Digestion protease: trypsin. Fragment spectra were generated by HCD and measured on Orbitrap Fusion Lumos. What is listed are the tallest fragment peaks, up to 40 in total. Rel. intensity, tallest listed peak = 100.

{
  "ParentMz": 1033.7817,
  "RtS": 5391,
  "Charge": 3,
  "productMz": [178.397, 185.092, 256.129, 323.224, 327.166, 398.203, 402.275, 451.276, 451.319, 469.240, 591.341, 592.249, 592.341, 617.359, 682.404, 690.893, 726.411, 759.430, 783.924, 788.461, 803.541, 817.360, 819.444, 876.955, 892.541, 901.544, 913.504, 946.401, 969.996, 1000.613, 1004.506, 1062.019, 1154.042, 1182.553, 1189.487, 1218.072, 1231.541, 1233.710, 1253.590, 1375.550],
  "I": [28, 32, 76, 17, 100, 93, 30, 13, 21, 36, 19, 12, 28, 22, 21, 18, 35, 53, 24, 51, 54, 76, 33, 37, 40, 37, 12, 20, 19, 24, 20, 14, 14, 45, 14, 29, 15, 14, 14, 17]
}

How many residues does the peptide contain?
It contains 26 residues.

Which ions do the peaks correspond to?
[(451.32, "y1 +K[TMTpro]"), (803.54, "y4 +PVR"), (402.28, "y4(2+)"), (1233.71, "y8"), (617.36, "y8(2+)"), (690.89, "y9(2+) +F"), (726.41, "y10(2+) +A"), (783.92, "y11(2+) +D"), (819.44, "y12(2+) +A"), (876.96, "y13(2+) +D"), (970.00, "y14(2+) +W"), (185.09, "b2 +[Acetyl]-AA"), (256.13, "b3 +A"), (327.17, "b4 +A"), (398.20, "b5 +A"), (469.24, "b6 +A"), (901.54, "y5-NH3"), (451.28, "y5-NH3(2+)"), (1004.51, "y15-H3PO4(2+)"), (1062.02, "y16-H3PO4(2+)"), (1231.54, "y19-H3PO4(2+)")]

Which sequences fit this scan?
[Acetyl]-AAAAAAAGDS[Phospho]DS[Phospho]WDADAFSVEDPVRK[TMTpro] 99%

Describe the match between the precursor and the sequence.
That is an error of 0.0 ppm, since the calculated m/z is 1033.7817.

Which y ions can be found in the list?
y1, y4, y8, y9, y10, y11, y12, y13 and y14.